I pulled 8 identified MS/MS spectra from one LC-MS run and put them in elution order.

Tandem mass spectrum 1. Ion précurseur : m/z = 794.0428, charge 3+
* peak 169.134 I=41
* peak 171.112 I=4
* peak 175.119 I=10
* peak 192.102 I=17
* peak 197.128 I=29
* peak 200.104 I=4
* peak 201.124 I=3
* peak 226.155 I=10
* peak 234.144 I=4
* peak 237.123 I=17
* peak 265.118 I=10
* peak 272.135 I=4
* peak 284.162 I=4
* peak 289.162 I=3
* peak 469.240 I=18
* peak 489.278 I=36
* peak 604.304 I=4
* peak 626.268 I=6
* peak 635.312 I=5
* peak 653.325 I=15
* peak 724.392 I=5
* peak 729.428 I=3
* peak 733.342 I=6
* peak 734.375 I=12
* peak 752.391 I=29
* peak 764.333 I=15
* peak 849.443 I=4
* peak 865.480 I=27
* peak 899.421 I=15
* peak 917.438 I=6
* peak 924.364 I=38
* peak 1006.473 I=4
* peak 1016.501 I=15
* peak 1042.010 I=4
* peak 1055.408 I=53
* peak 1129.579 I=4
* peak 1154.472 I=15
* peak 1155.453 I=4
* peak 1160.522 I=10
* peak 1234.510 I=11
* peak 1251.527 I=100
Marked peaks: 175.119 is y1 +R, 289.162 is y2 +N, 489.278 is y4 +TV, 604.304 is y5 +D, 764.333 is y6 +C[+57.0215], 924.364 is y7 +C[+57.0215], 1055.408 is y8 +M, 1154.472 is y9 +V, 1251.527 is y10 +P, 626.268 is y10++, 265.118 is b2 +YT, 733.342 is b6, 917.438 is b8 +PS, 1016.501 is b9 +V, 1129.579 is b10 +I, 272.135 is y2-NH3, 1234.510 is y10-NH3, 899.421 is b8-H2O, 237.123 is a2, 169.134 is int. PV-CO, 197.128 is int. PV, 201.124 is int. TV, 226.155 is int. PK, 284.162 is int. PSV, 469.240 is int. PKQD, 653.325 is int. PKQDPS
Possible peptides:
1. YTPKQDPSVIPVMC[+57.0215]C[+57.0215]DTVNR (prob. 0.99)

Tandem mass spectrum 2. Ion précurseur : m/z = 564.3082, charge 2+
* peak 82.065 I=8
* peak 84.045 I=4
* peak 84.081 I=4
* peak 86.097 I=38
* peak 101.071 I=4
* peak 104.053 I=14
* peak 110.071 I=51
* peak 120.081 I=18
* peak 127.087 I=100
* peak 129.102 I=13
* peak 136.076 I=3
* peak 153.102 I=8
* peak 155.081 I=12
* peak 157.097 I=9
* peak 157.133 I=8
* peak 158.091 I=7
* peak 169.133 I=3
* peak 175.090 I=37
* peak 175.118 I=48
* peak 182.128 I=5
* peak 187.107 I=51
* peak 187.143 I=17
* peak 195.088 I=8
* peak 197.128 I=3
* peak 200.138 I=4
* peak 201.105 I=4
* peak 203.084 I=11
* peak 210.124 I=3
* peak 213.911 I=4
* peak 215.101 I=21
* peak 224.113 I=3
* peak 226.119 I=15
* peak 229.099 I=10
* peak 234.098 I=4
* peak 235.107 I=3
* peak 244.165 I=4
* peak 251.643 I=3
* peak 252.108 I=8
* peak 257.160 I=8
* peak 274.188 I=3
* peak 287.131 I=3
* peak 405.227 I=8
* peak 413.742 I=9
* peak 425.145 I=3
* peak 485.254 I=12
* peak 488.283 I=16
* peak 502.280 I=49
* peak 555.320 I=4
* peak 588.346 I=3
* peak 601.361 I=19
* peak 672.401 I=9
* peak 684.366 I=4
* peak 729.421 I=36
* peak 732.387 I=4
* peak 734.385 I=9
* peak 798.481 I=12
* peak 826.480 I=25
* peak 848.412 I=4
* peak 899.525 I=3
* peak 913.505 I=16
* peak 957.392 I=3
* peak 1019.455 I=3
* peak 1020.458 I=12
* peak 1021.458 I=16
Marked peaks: 175.118 is y1 +R, 488.283 is y4 +AIE, 601.361 is y5 +L, 672.401 is y6 +A, 729.421 is y7 +G, 826.480 is y8 +P, 413.742 is y8++, 913.505 is y9 +S, 215.101 is b2 +DV, 158.091 is y1-NH3, 287.131 is y2-NH3, 405.227 is y8-NH3++, 187.107 is a2, 226.119 is int. PGA, 84.045 is immonium E-H2O, 86.097 is immonium L/I
Possible peptides:
1. DVSPGALAIER (prob. 0.99)

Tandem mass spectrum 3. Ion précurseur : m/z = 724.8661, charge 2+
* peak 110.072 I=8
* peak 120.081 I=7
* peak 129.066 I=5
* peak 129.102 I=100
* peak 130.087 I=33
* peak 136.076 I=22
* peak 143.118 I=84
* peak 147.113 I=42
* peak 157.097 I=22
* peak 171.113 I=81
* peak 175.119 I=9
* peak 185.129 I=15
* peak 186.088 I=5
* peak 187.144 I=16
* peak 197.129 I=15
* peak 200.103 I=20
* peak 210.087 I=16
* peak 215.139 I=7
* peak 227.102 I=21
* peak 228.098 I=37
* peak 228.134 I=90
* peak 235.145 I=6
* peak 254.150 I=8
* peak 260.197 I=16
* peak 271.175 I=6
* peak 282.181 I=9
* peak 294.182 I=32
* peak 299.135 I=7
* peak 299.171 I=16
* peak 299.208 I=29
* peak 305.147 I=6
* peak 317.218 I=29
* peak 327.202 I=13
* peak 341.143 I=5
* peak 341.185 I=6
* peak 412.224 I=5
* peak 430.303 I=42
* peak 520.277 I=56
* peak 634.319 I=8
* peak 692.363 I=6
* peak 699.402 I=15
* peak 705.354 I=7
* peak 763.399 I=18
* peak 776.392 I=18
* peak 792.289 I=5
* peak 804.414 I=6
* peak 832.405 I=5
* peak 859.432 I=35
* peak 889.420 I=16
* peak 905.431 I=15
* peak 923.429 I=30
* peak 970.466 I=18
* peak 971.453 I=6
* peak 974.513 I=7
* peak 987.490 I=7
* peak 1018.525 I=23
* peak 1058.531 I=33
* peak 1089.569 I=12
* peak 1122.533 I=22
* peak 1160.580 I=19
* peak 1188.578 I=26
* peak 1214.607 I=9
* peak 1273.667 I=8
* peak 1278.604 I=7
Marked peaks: 147.113 is y1 +K, 260.197 is y2 +L, 317.218 is y3 +G, 430.303 is y4 +L, 692.363 is y6 +M[+15.9949]D, 763.399 is y7 +A, 923.429 is y8 +C[+57.0215], 1122.533 is y10 +AQ, 171.113 is b2 +AV, 228.134 is b3 +G, 327.202 is b4 +V, 129.102 is y1-H2O, 130.087 is y1-NH3, 299.208 is y3-H2O, 699.402 is y7-CH4SO, 859.432 is y8-CH4SO, 987.490 is y9-CH4SO, 1058.531 is y10-CH4SO, 143.118 is a2, 299.171 is int. VAQ
Possible peptides:
1. AVGVAQC[+57.0215]AM[+15.9949]DLGLK (prob. 0.99)

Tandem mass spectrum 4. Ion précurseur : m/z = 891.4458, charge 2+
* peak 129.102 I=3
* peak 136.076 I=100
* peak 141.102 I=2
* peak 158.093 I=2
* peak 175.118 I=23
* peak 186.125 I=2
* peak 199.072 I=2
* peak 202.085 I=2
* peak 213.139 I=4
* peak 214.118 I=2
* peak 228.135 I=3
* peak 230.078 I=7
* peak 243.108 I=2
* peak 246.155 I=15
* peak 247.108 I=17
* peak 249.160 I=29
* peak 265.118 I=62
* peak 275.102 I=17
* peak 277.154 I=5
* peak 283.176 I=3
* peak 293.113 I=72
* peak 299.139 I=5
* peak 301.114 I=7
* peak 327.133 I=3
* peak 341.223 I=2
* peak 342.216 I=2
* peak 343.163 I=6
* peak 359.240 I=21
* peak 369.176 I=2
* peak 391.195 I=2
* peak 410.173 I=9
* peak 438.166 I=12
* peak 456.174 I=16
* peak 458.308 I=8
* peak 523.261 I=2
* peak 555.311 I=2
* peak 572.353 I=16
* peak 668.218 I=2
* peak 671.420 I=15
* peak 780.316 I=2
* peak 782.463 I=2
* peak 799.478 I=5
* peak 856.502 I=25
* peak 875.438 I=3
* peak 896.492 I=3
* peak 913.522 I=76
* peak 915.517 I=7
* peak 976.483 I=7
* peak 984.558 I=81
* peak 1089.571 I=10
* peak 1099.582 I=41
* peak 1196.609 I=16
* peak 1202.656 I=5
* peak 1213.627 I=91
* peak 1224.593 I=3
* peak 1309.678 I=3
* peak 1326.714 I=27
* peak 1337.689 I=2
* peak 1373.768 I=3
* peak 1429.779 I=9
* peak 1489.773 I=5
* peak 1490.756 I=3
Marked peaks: 175.118 is y1 +R, 246.155 is y2 +A, 359.240 is y3 +L, 458.308 is y4 +V, 572.353 is y5 +N, 671.420 is y6 +V, 799.478 is y7 +Q, 856.502 is y8 +G, 913.522 is y9 +G, 984.558 is y10 +A, 1099.582 is y11 +D, 1213.627 is y12 +N, 1326.714 is y13 +I, 1489.773 is y14 +Y, 293.113 is b2 +EY, 456.174 is b3 +Y, 158.093 is y1-NH3, 342.216 is y3-NH3, 896.492 is y9-NH3, 1196.609 is y12-NH3, 1309.678 is y13-NH3, 275.102 is b2-H2O, 438.166 is b3-H2O, 780.316 is b6-H2O, 265.118 is a2, 186.125 is int. VN-CO, 214.118 is int. VN, 228.135 is int. IN, 230.078 is int. ND, 243.108 is int. GGQ, 249.160 is int. YI-CO, 277.154 is int. YI, 299.139 is int. YY-CO, 301.114 is int. NDA, 327.133 is int. YY, 343.163 is int. IND, 391.195 is int. YIN, 136.076 is immonium Y
Possible peptides:
1. EYYINDAGGQVNVLAR (prob. 0.99)

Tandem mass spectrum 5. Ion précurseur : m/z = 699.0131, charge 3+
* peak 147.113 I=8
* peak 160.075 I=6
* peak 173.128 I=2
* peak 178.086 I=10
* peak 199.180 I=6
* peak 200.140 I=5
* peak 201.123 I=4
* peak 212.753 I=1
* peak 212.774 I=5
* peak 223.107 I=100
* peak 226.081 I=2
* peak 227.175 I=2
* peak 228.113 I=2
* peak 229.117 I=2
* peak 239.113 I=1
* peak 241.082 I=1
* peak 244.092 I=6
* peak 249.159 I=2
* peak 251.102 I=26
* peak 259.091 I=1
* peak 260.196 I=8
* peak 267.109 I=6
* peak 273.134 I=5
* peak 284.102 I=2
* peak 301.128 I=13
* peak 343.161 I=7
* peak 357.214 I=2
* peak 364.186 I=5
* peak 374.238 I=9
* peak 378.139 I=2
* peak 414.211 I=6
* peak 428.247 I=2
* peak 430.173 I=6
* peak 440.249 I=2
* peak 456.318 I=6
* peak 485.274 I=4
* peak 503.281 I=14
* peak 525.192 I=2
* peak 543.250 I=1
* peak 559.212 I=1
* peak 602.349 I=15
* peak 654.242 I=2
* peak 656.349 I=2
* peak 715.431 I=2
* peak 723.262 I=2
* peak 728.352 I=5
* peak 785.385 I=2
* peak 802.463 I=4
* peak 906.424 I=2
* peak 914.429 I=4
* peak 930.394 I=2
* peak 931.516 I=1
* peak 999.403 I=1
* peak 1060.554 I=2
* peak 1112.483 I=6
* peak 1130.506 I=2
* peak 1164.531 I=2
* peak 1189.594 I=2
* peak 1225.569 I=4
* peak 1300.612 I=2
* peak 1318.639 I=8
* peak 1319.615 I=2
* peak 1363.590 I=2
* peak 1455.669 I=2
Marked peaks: 147.113 is y1 +K, 260.196 is y2 +I, 374.238 is y3 +N, 503.281 is y4 +E, 602.349 is y5 +V, 715.431 is y6 +L, 802.463 is y7 +S, 931.516 is y8 +E, 1060.554 is y9 +E, 1189.594 is y10 +E, 1318.639 is y11 +E, 728.352 is y12++ +H, 251.102 is b2 +SY, 364.186 is b3 +L, 906.424 is b7, 1164.531 is b9 +EE, 357.214 is y3-NH3, 485.274 is y4-H2O, 1300.612 is y11-H2O, 223.107 is a2, 173.128 is int. SL-CO, 199.180 is int. LI-CO, 201.123 is int. SL, 226.081 is int. EN-H2O, 227.175 is int. LI, 229.117 is int. VE, 239.113 is int. HE-CO, 241.082 is int. EE-H2O, 244.092 is int. EN, 259.091 is int. EE, 267.109 is int. HE, 273.134 is int. YH-CO, 301.128 is int. YH, 343.161 is int. VEN, 414.211 is int. IYH, 430.173 is int. YHE, 525.192 is int. HEEE, 559.212 is int. YHEE
Possible peptides:
1. SYLIYHEEEESLVENIK (prob. 0.99)

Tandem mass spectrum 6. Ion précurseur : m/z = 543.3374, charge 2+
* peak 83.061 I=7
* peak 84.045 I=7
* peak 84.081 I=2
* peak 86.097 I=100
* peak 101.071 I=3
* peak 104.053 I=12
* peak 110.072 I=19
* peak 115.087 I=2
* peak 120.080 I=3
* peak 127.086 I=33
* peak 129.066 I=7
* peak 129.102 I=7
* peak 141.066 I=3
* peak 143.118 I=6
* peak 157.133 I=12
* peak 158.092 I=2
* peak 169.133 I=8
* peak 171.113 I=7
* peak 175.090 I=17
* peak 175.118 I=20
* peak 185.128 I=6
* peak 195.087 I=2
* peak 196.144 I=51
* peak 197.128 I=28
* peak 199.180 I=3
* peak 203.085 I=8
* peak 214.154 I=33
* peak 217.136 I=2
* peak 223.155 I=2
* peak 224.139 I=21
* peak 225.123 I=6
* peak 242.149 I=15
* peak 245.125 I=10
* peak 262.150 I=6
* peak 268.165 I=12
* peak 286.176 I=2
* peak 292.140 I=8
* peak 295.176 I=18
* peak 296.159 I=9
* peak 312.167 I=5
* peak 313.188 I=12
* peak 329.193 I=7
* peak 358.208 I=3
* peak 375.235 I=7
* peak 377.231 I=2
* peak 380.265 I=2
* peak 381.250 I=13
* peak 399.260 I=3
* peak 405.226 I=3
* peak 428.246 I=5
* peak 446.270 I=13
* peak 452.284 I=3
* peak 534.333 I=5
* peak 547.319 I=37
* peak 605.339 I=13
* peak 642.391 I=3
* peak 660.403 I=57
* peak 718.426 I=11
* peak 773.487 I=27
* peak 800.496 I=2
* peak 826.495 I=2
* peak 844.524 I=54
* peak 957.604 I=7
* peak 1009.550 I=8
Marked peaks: 175.118 is y1 +R, 262.150 is y2 +S, 375.235 is y3 +I, 446.270 is y4 +A, 547.319 is y5 +T, 660.403 is y6 +L, 773.487 is y7 +I, 844.524 is y8 +A, 957.604 is y9 +L, 242.149 is b2 +QL, 313.188 is b3 +A, 158.092 is y1-NH3, 245.125 is y2-NH3, 358.208 is y3-NH3, 642.391 is y6-H2O, 224.139 is b2-H2O, 225.123 is b2-NH3, 295.176 is b3-H2O, 296.159 is b3-NH3, 101.071 is a1, 214.154 is a2, 534.333 is precursor-H2O++, 157.133 is int. LA-CO, 185.128 is int. LA, 268.165 is int. LTA-H2O, 286.176 is int. LTA, 399.260 is int. AILT, 84.045 is immonium Q-NH3, 86.097 is immonium L/I
Possible peptides:
1. QLAILTAISR (prob. 0.99)
Likely also present: AMLGIMPGHIYLPGR (3+), giving 203.085 is b2, 329.193 is y3, 605.339 is y5, 718.426 is y6, 1009.550 is y9

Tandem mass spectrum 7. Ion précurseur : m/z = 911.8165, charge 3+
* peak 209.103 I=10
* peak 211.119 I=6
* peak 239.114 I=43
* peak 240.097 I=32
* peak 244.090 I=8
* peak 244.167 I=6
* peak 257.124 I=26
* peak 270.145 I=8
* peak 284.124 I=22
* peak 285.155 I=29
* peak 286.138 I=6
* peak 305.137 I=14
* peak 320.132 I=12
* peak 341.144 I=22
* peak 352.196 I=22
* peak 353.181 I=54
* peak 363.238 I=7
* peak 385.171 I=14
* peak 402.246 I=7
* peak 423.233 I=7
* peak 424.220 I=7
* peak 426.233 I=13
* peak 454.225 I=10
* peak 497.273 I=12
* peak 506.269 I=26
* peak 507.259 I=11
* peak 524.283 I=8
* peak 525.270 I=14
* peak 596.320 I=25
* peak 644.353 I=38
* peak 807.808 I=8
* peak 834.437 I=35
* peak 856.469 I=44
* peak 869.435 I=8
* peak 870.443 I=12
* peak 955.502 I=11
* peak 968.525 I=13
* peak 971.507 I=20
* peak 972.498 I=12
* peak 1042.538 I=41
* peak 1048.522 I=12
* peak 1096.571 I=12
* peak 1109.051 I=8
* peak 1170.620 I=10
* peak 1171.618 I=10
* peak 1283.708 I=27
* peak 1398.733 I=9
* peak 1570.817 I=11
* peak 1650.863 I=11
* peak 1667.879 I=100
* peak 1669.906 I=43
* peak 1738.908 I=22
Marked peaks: 402.246 is y3 +LNR, 596.320 is y5 +GH, 856.469 is y7 +FL, 971.507 is y8 +D, 1042.538 is y9 +A, 1170.620 is y10 +K, 1283.708 is y11 +L, 1398.733 is y12 +D, 1570.817 is y14 +AT, 1667.879 is y15 +P, 834.437 is y15++, 1738.908 is y16 +A, 257.124 is b2 +QQ, 1650.863 is y15-NH3, 239.114 is b2-H2O, 240.097 is b2-NH3, 352.196 is b3-H2O, 353.181 is b3-NH3, 423.233 is b4-H2O, 424.220 is b4-NH3, 1048.522 is b11-H2O, 286.138 is int. DGL, 385.171 is int. APTD, 1171.618 is y10 iso1
Possible peptides:
1. QQLAAPTDGLAPATDLKADFLGHLNR (prob. 0.90)

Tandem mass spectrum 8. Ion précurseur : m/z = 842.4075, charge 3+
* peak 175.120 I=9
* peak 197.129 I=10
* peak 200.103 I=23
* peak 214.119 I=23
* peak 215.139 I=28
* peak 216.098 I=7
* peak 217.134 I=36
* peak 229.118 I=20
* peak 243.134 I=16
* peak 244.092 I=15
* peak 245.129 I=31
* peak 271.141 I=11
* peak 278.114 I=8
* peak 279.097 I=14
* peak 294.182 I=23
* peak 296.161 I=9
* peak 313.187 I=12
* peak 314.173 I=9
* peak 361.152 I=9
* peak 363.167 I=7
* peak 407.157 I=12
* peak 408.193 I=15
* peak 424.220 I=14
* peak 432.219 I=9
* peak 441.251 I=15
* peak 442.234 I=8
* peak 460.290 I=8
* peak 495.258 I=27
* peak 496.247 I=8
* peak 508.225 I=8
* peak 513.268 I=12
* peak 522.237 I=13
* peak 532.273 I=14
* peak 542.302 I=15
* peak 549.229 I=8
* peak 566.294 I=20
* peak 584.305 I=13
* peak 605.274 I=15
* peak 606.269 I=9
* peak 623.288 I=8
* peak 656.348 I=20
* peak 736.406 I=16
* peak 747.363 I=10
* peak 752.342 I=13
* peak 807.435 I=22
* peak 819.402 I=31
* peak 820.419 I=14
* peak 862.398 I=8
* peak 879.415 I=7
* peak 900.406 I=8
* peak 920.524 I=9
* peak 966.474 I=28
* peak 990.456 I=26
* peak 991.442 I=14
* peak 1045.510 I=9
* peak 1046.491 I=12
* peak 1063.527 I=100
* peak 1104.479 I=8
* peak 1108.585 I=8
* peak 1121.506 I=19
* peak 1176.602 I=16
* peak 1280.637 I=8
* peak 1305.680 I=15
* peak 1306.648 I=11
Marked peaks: 294.182 is y2 +FK, 441.251 is y3 +F, 542.302 is y4 +T, 656.348 is y5 +N, 819.402 is y6 +Y, 966.474 is y7 +F, 1063.527 is y8 +P, 532.273 is y8++, 1176.602 is y9 +L, 243.134 is b2 +EL, 314.173 is b3 +A, 442.234 is b4 +Q, 513.268 is b5 +A, 584.305 is b6 +A, 747.363 is b7 +Y, 862.398 is b8 +D, 990.456 is b9 +Q, 1121.506 is b10 +M, 1045.510 is y8-H2O, 1046.491 is y8-NH3, 296.161 is b3-H2O, 424.220 is b4-H2O, 495.258 is b5-H2O, 496.247 is b5-NH3, 566.294 is b6-H2O, 1104.479 is b10-NH3, 215.139 is a2, 200.103 is int. AQ, 216.098 is int. NT, 217.134 is int. PF-CO, 229.118 is int. VE, 244.092 is int. DQ, 245.129 is int. PF, 271.141 is int. AQA, 278.114 is int. YN, 279.097 is int. YD, 313.187 is int. LAQ, 363.167 is int. NTF, 407.157 is int. YDQ, 408.193 is int. PFY, 522.237 is int. PFYN, 623.288 is int. PFYNT
Possible peptides:
1. ELAQAAYDQMVELPFYNTFFK (prob. 0.99)
Likely also present: VNLYDGAFHEVDSSAIAFEIATR (3+), giving 175.120 is y1, 214.119 is b2, 460.290 is y4, 736.406 is y6, 807.435 is y7, 920.524 is y8

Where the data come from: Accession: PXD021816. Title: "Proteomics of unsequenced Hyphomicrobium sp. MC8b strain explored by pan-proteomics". The sample originates from Hyphomicrobium sp. MC8b. The sample was digested using trypsin. Instrument used: Q Exactive HF.